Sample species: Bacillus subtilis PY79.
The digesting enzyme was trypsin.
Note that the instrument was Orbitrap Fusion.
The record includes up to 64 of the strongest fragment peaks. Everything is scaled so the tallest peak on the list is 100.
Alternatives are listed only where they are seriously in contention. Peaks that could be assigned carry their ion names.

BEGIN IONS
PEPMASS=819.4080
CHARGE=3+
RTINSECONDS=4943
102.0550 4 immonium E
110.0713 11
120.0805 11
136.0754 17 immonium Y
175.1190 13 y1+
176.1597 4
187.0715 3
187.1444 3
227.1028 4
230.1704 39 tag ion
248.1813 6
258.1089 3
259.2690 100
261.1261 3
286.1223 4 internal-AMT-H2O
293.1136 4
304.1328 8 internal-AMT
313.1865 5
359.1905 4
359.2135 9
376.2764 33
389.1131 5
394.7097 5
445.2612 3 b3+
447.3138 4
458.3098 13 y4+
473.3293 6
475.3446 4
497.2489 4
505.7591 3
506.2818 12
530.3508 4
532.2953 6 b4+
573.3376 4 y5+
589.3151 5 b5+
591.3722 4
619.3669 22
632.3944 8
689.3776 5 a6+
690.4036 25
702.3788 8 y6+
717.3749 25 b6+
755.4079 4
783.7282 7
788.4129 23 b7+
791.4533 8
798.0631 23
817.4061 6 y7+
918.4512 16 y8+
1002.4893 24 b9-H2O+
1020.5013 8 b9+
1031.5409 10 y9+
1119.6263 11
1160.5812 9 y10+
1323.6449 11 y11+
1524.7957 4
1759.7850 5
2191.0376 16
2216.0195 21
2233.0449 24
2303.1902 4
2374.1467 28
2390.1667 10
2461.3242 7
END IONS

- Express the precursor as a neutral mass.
  It comes to 2455.202 Da, via (m/z − 1.00728) × 3.

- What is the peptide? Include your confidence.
  [TMT6plex]-AGSSGQAMTIYELTDEDALVR (firm)